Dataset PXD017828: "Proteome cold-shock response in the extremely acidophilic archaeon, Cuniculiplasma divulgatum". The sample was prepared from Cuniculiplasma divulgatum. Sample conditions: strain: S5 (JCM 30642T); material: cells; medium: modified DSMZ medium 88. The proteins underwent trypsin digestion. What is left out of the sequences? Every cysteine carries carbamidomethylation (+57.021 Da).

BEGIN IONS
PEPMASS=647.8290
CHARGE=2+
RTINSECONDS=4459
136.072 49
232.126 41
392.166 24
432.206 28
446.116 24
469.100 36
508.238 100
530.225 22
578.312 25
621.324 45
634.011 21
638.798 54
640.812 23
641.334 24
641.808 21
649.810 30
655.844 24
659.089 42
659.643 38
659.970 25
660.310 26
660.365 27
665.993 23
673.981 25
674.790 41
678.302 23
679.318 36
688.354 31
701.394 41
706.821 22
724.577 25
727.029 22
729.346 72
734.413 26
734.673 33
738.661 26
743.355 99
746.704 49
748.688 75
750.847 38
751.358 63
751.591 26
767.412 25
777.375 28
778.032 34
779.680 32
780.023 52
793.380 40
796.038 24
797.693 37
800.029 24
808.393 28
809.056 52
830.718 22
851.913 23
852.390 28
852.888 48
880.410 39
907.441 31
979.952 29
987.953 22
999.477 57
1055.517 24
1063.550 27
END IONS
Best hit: GSSTVELIFENV [55%]
Observed mass: 1293.643 Da
Fragment ions: 232.126 (y2+), 432.206 (b5+), 508.238 (y4+), 621.324 (y5+), 734.413 (y6+), 1063.550 (b10+)